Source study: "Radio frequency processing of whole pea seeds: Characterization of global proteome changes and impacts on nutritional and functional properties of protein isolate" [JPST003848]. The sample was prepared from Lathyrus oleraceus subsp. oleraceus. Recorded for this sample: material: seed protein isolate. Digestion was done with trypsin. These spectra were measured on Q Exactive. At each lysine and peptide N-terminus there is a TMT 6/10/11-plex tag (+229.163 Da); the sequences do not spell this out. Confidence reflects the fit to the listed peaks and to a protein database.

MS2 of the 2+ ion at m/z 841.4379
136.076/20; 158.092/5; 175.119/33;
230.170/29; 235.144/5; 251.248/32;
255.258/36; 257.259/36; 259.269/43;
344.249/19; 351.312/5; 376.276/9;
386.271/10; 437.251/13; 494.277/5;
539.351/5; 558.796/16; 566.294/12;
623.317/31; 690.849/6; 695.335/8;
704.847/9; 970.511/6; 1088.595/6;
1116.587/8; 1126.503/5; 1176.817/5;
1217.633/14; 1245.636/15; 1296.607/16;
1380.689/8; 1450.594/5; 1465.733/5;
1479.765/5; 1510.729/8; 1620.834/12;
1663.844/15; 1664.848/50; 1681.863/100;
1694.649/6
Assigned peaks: {"175.119": "y1 +R", "437.251": "y3 +YV", "566.294": "y4 +E", "695.335": "y5 +E", "1126.503": "y10", "1296.607": "y12 +GI", "386.271": "b1 +R", "494.277": "b8++", "1116.587": "b9 +E", "558.796": "b9++", "1245.636": "b10 +E", "623.317": "b10++", "704.847": "b11++ +Y", "158.092": "y1-NH3", "539.351": "b3-NH3", "970.511": "b8-NH3", "1088.595": "a9", "1217.633": "a10", "1681.863": "precursor", "136.076": "imm Y", "230.170": "tag ion"}
Likeliest peptide: RGIGSTGEEEYVR, 0.99
Mods: only the fixed ones
Formula: C68[13C]4H117N20[15N]O25
Theoretical neutral mass: 1680.8634 Da
Precursor error: -1.3 ppm
Explained intensity: 54%
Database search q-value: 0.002
Protein: Dehydrin (KIW84_011009, A0A9D4YMF5)
Position in protein: 286-298
Protein's organism: Pisum sativum
Precursor neutral mass: 1680.861 Da
Order not fixed by the main ion series: G2-I3, G4-E8